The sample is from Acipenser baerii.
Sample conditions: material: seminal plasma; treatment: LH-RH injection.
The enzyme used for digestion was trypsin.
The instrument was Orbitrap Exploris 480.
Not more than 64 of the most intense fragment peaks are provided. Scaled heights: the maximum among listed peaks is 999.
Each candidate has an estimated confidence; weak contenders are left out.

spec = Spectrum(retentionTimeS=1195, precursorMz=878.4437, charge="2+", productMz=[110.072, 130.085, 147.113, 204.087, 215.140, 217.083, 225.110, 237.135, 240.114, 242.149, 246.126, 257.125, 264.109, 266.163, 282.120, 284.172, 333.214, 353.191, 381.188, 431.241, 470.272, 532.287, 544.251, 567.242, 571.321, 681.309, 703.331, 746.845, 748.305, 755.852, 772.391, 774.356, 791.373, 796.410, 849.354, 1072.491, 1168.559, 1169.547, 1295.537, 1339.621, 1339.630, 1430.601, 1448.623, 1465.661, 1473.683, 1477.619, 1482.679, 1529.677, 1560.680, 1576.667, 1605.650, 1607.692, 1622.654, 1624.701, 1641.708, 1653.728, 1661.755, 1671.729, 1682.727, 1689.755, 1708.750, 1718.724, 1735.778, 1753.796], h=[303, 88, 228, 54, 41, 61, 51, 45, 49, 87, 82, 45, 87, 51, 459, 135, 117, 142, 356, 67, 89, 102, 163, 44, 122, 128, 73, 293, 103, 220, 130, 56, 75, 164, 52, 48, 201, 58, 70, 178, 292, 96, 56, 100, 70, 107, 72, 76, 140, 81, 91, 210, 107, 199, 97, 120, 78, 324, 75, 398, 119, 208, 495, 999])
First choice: GSHVYHYDLLTHSVK
Confidence in the match: confident, 99%
Share of listed intensity explained: 31% | Order taken from the database: G1-H3, Y7-L9
Peak assignments: 282.12 b3 | 381.19 b4 | 110.07 Imm-H | 746.85 b13-H2O 2+ | 147.11 y1 | 755.85 b13 2+ | 544.25 b5 | 353.19 a4 | 681.31 b6 | 571.32 y5 | 333.21 y3 | 470.27 y4 | 130.09 y1-NH3 | 264.11 b3-H2O | 703.33 b12-H2O 2+ | 1072.49 b9